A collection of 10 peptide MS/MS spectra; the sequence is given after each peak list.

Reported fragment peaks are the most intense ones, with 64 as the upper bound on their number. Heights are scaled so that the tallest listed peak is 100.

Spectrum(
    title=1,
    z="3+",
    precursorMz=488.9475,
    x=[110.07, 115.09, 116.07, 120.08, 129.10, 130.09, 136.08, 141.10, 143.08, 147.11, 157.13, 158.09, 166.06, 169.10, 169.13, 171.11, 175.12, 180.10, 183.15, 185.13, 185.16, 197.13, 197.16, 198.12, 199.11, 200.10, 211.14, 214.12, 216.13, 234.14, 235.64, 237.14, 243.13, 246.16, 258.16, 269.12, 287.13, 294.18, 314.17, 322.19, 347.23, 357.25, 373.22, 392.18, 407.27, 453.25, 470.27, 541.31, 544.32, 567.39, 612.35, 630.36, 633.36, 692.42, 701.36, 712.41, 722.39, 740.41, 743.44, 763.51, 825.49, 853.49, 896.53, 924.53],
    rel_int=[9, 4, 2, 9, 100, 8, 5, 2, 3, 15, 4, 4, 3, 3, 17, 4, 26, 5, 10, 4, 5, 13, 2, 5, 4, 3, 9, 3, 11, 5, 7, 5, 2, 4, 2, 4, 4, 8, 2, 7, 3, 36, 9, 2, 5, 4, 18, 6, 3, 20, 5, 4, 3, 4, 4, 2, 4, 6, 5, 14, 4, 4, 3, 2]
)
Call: AQVRPTSLAAPPTR, probability 99%
Precursor mass error: -0.1 ppm
Peaks accounted for: y1-NH3+ (158.09); y1+ (175.12); b2+ (200.10); y4++ (235.64); y3+ (373.22); y4-NH3+ (453.25); y4+ (470.27); y5+ (541.31); y6+ (612.35); y12++ (633.36); a7+ (712.41); b7-H2O+ (722.39); b7+ (740.41); a8+ (825.49); b8+ (853.49); a9+ (896.53); b9+ (924.53)

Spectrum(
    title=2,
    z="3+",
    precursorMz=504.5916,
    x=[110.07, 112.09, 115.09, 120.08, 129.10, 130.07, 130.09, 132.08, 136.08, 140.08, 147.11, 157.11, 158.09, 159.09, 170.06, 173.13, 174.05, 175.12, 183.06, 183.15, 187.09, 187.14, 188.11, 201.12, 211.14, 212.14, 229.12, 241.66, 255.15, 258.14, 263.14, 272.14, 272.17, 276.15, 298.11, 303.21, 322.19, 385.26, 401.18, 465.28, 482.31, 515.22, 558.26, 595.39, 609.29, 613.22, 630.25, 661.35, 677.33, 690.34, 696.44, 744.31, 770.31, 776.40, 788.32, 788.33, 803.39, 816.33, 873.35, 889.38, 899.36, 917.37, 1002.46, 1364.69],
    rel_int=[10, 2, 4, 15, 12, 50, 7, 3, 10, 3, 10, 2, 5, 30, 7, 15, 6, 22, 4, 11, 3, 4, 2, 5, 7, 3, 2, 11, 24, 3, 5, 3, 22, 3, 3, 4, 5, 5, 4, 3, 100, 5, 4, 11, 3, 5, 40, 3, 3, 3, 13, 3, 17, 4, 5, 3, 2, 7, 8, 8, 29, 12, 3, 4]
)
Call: RDENDWTIPLPR, probability 99%
Precursor mass error: +0.1 ppm
Peaks accounted for: R-NH3 immonium (112.09); y1-H2O+ (157.11); y1-NH3+ (158.09); W immonium (159.09); y1+ (175.12); internal-IP-CO (183.15); internal-IP (211.14); y4++ (241.66); y2-NH3+ (255.15); b2+ (272.14); y2+ (272.17); y3+ (385.26); b3+ (401.18); y4-NH3+ (465.28); y4+ (482.31); b4+ (515.22); y5+ (595.39); b5-NH3+ (613.22); b5+ (630.25); y6+ (696.44); a6+ (788.33); b6+ (816.33); a7+ (889.38); b7-H2O+ (899.36); b7+ (917.37)

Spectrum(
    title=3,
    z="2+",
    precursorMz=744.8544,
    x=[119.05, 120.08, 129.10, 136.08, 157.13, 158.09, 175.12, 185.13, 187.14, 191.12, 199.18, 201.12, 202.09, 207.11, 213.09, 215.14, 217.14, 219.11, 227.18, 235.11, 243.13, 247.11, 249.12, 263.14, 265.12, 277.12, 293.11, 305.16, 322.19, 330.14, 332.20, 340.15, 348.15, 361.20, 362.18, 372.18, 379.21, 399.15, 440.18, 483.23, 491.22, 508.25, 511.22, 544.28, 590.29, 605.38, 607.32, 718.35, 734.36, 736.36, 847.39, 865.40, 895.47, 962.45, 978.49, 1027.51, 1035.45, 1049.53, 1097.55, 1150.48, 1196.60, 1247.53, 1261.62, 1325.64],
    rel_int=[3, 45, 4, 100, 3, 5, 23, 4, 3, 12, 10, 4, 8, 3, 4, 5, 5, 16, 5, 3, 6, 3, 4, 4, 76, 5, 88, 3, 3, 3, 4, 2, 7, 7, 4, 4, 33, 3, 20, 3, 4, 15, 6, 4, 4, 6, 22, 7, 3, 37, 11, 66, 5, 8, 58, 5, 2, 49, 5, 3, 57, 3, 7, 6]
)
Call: YEFALEEVEGFR, probability 99%
Precursor mass error: +0.7 ppm
Peaks accounted for: F immonium (120.08); Y immonium (136.08); internal-AL-CO (157.13); y1-NH3+ (158.09); y1+ (175.12); internal-AL (185.13); internal-FA-CO (191.12); internal-LE-CO (215.14); internal-FA (219.11); internal-LE (243.13); internal-EF-CO (249.12); a2+ (265.12); internal-EF (277.12); b2+ (293.11); y2-NH3+ (305.16); y2+ (322.19); internal-EFA-H2O (330.14); internal-FAL (332.20); internal-EFA (348.15); y3-NH3+ (362.18); internal-LEE (372.18); y3+ (379.21); b3+ (440.18); y4-NH3+ (491.22); y4+ (508.25); b4+ (511.22); y5-NH3+ (590.29); y5+ (607.32); y6-H2O+ (718.35); y6+ (736.36); y7-H2O+ (847.39); y7+ (865.40); y8+ (978.49); y9+ (1049.53); y10+ (1196.60); y11+ (1325.64)

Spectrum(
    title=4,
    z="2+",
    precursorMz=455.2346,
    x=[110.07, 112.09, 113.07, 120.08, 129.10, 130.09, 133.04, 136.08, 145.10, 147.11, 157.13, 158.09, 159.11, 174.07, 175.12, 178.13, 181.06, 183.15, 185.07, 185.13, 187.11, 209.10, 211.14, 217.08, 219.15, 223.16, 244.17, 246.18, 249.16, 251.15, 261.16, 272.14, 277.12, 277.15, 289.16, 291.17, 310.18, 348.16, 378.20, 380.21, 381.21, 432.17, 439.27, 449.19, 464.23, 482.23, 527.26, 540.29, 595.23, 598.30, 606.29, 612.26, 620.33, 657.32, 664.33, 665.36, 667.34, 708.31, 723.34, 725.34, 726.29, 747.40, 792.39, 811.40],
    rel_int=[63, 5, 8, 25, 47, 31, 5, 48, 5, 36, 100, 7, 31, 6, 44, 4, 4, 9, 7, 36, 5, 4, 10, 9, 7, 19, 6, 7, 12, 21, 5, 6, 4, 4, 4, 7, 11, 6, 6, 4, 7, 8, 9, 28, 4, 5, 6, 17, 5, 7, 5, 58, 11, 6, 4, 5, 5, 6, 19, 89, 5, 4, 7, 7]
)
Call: AILYC[+57.0215]NR, probability 98%
Precursor mass error: +0.9 ppm
Peaks accounted for: R-NH3 immonium (112.09); C(cam) immonium (133.04); Y immonium (136.08); a2+ (157.13); y1-NH3+ (158.09); y1+ (175.12); b2+ (185.13); internal-LY-CO (249.16); y2-NH3+ (272.14); internal-LY (277.15); y2+ (289.16); y3-NH3+ (432.17); y3+ (449.19); y4-NH3+ (595.23); y4+ (612.26); y5-NH3+ (708.31); y5+ (725.34)

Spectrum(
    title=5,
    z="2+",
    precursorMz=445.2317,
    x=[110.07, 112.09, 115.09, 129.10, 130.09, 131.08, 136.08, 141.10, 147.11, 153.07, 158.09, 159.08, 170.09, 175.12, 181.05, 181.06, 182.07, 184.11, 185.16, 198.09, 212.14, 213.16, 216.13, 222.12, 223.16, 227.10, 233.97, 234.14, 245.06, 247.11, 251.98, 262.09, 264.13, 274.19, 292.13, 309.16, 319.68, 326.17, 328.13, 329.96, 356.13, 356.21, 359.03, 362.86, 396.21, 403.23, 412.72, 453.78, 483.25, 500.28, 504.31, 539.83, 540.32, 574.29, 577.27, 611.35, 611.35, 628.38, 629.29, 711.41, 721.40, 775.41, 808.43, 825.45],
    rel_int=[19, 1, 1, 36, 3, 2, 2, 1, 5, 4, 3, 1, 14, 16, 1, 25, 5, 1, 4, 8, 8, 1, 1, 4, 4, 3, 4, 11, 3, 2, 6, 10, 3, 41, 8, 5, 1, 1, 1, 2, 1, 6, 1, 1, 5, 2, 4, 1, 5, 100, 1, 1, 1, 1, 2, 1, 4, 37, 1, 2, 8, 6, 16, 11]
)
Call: NM[+15.9949]KPEVR, probability 99%
Precursor mass error: +0.1 ppm
Peaks accounted for: R-NH3 immonium (112.09); y1-NH3+ (158.09); y1+ (175.12); b2-CH4SO+ (198.09); internal-PE (227.10); b2-NH3+ (245.06); b2+ (262.09); y2+ (274.19); internal-PEV (326.17); y3+ (403.23); y4-NH3+ (483.25); y4+ (500.28); y5-NH3+ (611.35); y5+ (628.38); y6-CH4SO+ (711.41); y6+ (775.41)

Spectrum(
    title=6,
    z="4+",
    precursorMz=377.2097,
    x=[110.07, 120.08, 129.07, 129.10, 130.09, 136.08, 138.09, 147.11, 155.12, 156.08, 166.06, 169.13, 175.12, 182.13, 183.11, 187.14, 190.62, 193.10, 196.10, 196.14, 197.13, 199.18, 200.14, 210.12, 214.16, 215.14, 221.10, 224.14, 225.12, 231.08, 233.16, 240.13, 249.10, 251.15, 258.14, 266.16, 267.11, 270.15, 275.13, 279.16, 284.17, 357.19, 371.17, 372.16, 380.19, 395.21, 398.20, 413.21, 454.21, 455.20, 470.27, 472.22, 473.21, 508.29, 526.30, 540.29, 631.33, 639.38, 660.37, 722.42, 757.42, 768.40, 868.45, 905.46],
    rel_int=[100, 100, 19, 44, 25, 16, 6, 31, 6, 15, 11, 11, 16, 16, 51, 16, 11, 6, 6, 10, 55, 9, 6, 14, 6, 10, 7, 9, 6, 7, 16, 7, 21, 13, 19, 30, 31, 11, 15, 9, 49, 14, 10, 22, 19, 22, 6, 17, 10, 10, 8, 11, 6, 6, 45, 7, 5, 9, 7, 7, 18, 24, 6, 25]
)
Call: QVFLIHHEQVQK, probability 90%
Precursor mass error: -3.5 ppm
Peaks accounted for: H immonium (110.07); F immonium (120.08); y1-H2O+ (129.10); y1-NH3+ (130.09); y2++ (138.09); y1+ (147.11); a2+ (200.14); b2-H2O+ (210.12); y2-NH3+ (258.14); b3-H2O+ (357.19); b4-H2O+ (470.27); y6+ (768.40); y7+ (905.46)

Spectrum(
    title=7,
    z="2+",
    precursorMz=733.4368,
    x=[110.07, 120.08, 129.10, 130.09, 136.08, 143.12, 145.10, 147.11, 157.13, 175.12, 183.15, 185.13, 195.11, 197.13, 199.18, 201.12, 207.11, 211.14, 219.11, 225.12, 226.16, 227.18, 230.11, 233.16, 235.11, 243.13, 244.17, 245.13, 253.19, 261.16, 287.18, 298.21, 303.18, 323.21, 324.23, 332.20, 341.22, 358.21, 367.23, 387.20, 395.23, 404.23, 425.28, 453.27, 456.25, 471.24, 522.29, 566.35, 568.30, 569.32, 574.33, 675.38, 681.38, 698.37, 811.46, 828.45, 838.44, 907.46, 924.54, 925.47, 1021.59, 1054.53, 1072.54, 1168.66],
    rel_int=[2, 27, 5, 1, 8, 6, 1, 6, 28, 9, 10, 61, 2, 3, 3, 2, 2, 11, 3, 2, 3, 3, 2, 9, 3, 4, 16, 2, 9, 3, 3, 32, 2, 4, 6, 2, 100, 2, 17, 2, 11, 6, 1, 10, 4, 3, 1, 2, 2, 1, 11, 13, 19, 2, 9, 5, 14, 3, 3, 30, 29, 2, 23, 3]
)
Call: ALLFPLLEIDPPK, probability 99%
Precursor mass error: -0.1 ppm
Peaks accounted for: F immonium (120.08); y1-H2O+ (129.10); y1-NH3+ (130.09); y1+ (147.11); a2+ (157.13); internal-PL-CO (183.15); b2+ (185.13); internal-PP (195.11); internal-LL-CO (199.18); internal-PL (211.14); internal-LE-H2O (225.12); y2-H2O+ (226.16); internal-LL (227.18); internal-LF-CO (233.16); internal-LE (243.13); y2+ (244.17); internal-FP (245.13); internal-LF (261.16); b3+ (298.21); y3-H2O+ (323.21); internal-PLL (324.23); y3+ (341.22); internal-LFP (358.21); internal-PLLE (453.27); y4+ (456.25); internal-LEID (471.24); internal-PLLEI (566.35); internal-PLLEID (681.38); y6+ (698.37); y7+ (811.46); y8+ (924.54); y9+ (1021.59); y10+ (1168.66)

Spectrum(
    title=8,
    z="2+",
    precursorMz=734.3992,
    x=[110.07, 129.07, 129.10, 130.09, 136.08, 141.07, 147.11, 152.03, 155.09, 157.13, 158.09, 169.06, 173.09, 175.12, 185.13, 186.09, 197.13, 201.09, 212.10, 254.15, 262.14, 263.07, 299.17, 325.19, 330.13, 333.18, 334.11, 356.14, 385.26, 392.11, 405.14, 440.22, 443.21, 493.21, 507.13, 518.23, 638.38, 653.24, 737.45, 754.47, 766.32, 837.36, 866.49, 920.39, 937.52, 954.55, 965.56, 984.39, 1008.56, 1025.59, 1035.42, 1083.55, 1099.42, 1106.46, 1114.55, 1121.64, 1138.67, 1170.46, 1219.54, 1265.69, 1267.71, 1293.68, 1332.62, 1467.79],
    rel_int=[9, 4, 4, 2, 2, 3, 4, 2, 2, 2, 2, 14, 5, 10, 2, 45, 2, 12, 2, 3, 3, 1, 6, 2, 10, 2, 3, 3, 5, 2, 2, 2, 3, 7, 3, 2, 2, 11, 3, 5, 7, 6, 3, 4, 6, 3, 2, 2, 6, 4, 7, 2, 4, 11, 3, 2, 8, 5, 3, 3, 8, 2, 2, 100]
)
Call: AEELAAEVNRPLR, probability 99%
Precursor mass error: -0.2 ppm
Peaks accounted for: y1-NH3+ (158.09); a2+ (173.09); y1+ (175.12); b2+ (201.09); b3+ (330.13); y3+ (385.26); b4+ (443.21); y5-NH3+ (638.38); y6-NH3+ (737.45); y6+ (754.47); y7-NH3+ (866.49); y8-NH3+ (937.52); y8+ (954.55); y9-NH3+ (1008.56); y9+ (1025.59); b10+ (1083.55); y10-NH3+ (1121.64); y10+ (1138.67); a12+ (1265.69); y11+ (1267.71); b12+ (1293.68); parent+ (1467.79)

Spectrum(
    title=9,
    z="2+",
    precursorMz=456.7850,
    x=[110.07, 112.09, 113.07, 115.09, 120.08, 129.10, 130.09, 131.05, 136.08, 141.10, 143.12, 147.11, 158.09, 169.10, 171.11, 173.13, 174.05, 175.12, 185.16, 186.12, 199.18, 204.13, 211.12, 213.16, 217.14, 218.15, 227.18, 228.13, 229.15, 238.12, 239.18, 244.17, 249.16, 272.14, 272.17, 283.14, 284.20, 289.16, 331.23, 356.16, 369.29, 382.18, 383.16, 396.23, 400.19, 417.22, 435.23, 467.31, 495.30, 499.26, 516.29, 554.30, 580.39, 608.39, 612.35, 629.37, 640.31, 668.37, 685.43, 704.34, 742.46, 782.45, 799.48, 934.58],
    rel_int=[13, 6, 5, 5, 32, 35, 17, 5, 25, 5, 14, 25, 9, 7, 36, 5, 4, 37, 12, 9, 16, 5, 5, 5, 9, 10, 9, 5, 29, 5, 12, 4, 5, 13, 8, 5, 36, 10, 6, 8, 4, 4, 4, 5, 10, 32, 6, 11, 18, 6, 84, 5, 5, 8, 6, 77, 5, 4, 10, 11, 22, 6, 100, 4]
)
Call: IGLLVQNR, probability 99%
Precursor mass error: +0.2 ppm
Peaks accounted for: R-NH3 immonium (112.09); a2+ (143.12); y1-NH3+ (158.09); b2+ (171.11); y1+ (175.12); internal-LV-CO (185.16); internal-LL-CO (199.18); internal-LV (213.16); internal-LL (227.18); internal-VQ (228.13); y2-NH3+ (272.14); b3+ (284.20); y2+ (289.16); y3-NH3+ (400.19); y3+ (417.22); y4-NH3+ (499.26); y4+ (516.29); y5-NH3+ (612.35); y5+ (629.37); y6+ (742.46); y7-NH3+ (782.45); y7+ (799.48)

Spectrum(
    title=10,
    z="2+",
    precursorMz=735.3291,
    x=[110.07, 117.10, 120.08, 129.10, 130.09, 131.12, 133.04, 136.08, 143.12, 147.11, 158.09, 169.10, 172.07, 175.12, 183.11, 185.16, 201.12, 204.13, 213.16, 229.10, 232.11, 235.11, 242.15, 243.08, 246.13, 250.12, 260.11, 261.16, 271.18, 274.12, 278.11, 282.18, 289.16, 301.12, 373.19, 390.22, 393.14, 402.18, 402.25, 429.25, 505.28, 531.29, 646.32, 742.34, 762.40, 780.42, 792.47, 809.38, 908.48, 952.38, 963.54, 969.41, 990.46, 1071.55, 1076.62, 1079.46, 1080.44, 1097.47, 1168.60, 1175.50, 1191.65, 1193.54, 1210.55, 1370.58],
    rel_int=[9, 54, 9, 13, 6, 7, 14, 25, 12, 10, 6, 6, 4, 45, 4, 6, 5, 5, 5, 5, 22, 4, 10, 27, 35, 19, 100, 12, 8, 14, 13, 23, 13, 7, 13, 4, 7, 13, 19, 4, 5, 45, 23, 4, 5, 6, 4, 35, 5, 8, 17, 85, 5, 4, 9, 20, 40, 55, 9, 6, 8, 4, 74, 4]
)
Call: VC[+57.0215]LQC[+57.0215]YDELNR, probability 99%
Precursor mass error: -0.2 ppm
Peaks accounted for: C(cam) immonium (133.04); Y immonium (136.08); y1-NH3+ (158.09); y1+ (175.12); a2+ (232.11); internal-LQ (242.15); internal-C[+57.0215]L-CO (246.13); b2+ (260.11); internal-C[+57.0215]L (274.12); y2+ (289.16); b3+ (373.19); internal-C[+57.0215]LQ (402.18); y3+ (402.25); y4+ (531.29); y5+ (646.32); y6+ (809.38); y7-NH3+ (952.38); y7+ (969.41); y8-H2O+ (1079.46); y8-NH3+ (1080.44); y8+ (1097.47); y9+ (1210.55); y10+ (1370.58)

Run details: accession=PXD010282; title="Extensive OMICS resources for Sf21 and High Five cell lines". Species in the dataset: Spodoptera frugiperda and Trichoplusia ni. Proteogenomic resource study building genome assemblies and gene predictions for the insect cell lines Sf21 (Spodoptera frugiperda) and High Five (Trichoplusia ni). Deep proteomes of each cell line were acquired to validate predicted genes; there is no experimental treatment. Digest: trypsin. The software merged each recognised isotope cluster into one peak at charge 1.